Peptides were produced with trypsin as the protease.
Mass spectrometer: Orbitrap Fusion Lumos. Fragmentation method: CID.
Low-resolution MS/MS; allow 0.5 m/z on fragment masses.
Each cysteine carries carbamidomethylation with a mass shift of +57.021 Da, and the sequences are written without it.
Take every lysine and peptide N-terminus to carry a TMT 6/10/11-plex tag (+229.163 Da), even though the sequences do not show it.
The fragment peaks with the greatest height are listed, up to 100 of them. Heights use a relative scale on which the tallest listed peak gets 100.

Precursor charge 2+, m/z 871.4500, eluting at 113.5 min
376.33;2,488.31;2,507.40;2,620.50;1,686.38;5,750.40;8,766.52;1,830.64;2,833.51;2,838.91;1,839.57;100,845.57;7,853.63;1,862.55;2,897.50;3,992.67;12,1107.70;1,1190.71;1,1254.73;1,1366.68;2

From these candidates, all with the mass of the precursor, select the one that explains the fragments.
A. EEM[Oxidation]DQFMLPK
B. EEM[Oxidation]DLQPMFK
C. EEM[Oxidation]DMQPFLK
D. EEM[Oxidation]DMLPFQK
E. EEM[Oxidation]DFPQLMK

Candidate E.

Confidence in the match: firm
Peak labels:
376.33 → y1
507.40 → y2
620.50 → y3
845.57 → y5
992.67 → y6
488.31 → b2
750.40 → b4
897.50 → b5